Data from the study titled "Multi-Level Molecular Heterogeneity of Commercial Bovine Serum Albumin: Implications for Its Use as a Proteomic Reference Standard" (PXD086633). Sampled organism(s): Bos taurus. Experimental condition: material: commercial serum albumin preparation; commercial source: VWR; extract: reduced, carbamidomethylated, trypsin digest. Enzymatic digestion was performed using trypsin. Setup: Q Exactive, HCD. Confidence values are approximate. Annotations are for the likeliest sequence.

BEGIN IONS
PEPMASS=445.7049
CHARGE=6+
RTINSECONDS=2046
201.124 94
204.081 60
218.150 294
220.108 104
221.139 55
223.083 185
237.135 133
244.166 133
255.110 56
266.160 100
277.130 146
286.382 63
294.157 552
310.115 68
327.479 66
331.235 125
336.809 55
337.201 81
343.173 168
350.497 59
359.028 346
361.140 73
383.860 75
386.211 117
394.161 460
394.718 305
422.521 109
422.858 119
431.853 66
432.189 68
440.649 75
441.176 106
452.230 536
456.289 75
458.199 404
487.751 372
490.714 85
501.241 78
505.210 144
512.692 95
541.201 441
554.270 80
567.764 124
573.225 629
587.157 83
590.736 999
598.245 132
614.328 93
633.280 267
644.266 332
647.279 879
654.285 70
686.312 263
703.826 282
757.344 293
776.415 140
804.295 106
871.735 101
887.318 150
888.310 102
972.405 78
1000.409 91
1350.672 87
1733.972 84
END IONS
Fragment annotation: y2 +AK 218.150, y3 +L 331.235, y6++ +RAD 337.201, y7++ +D 394.718, y8++ +D 452.230, y9++ +A 487.751, y10++ +C[Carbamidomethyl] 567.764, b2 +VH[Carbamidomethyl] 294.157, b7+++ 336.809, b9++ +GD 590.736, b9+++ 394.161, b10++ +L 647.279, b10+++ 431.853, b11++ +L 703.826, y2-NH3 201.124, a2 266.160, int(HGD) 310.115, int(DRA) 343.173, int(ADDR) 458.199, b10+++ isotope 432.189
Best hit: VH[Carbamidomethyl]KEC[Carbamidomethyl]C[Carbamidomethyl]HGDLLEC[Carbamidomethyl]ADDRADLAK
Match confidence: tentative, 40%
Runners-up: [Carbamidomethyl]-VHKEC[Carbamidomethyl]C[Carbamidomethyl]HGDLLEC[Carbamidomethyl]ADDRADLAK (speculative, 15%); VHKEC[Carbamidomethyl]C[Carbamidomethyl]H[Carbamidomethyl]GDLLEC[Carbamidomethyl]ADDRADLAK (speculative, 10%)
These differ only in where the modification sits.